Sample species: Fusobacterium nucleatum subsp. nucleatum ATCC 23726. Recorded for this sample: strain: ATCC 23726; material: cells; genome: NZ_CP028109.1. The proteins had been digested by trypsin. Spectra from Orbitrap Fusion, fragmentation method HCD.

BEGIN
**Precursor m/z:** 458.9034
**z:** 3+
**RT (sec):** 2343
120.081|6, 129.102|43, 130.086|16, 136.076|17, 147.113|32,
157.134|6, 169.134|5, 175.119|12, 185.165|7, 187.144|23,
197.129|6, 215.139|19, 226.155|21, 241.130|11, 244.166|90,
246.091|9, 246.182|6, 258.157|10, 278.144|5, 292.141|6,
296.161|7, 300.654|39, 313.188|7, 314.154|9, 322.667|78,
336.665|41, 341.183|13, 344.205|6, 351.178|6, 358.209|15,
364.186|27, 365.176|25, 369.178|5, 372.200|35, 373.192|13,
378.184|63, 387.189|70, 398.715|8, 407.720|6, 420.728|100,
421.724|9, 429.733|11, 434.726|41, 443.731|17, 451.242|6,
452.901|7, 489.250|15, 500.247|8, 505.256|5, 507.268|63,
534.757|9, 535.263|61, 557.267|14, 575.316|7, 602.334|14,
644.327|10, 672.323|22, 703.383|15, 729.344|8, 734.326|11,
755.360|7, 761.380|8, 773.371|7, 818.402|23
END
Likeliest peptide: TRNYHTLMNPK
Est. probability: 0.99
Alternative assignments: none found
Mods: none
Precursor mass error: +0.7 ppm
Intensity explained: 71%
Bonds covered: 9 of 10
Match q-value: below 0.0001
Taxon: Fusobacterium nucleatum
Marked peaks:
y7++	420.728
y2	244.166
b6++	387.189
b6-H2O++	378.184
a4	507.268
b4	535.263
y1-H2O	129.102
b7-H2O++	434.726
b5++	336.665
b3	372.200
y1	147.113
internal-TL-CO	187.144
b5	672.323
y2-H2O	226.155
internal-TL	215.139
b7++	443.731
imm Y	136.076
y1-NH3	130.086
y4	489.250
y6	703.383
y3	358.209
b9-H2O++	557.267
y5	602.334
y3-NH3	341.183
b2-NH3	241.130
a5	644.327
b2	258.157
internal-MN	246.091
b8-H2O++	500.247
parent-H2O+++	452.901
b6	773.371
b6-H2O	755.360
a3	344.205
internal-TL-H2O	197.129